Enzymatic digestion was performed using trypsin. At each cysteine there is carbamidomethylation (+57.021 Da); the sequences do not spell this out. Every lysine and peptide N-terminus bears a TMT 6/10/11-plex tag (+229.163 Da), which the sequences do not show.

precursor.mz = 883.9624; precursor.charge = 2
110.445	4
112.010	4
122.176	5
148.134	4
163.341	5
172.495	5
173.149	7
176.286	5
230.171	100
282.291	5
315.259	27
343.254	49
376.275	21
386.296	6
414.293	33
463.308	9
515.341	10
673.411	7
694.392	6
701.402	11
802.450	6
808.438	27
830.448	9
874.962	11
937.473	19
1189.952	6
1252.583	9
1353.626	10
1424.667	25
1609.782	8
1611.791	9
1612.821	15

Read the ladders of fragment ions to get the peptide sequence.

The 2+ precursor ion, m/z 883.9624, has neutral mass 1765.910 Da.

y ladder as read from the C-terminus, with water plus a proton (19.018) as the base:
y1 376.275: +357.257 = K(+229.16)
y2 463.308: +87.033 = S
y? 694.392: +231.084 = a gap that could be A + C(+57.02)
y? 808.438: +114.046 = maybe N, or G + G
y? 937.473: +129.035 = E
y? 1252.583: +315.110 = a gap that could be E + W
y? 1353.626: +101.043 = T
y? 1424.667: +71.041 = A
Gap between the last y ion and the whole peptide (MH+): 342.25 = L/I with the terminal +229.16

b series (read from the N-terminus; start 1.007, a proton):
b1 343.254: +342.247 = L/I with the terminal +229.16
b2 414.293: +71.039 = A
b3 515.341: +101.048 = T
b? 701.402: +186.061 = a gap that could be W, or A + D, or E + G
b? 830.448: +129.046 = E

These singly charged ions give only part of the sequence: LAT<186.061>EE<114.046><231.084>SK. Any L could be I.

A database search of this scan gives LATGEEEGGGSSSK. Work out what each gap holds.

186.061: GE, 186.064 by calculation
114.046: GG, 114.043 by calculation
231.084: GSS, 231.086 by calculation
The peptide's calculated mass is 1765.910 Da.

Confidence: 99%
Peak assignments: y1 376.275 | y2 463.308 | y5 694.392 | y7 808.438 | y8 937.473 | y11 1252.583 | y12 1353.626 | y13 1424.667 | b1 343.254 | b2 414.293 | b3 515.341 | b5 701.402 | b6 830.448 | a1 315.259 | a2 386.296 | a5 673.411 | a6 802.450 | prec-H2O^2+ 874.962 | tag ion 230.171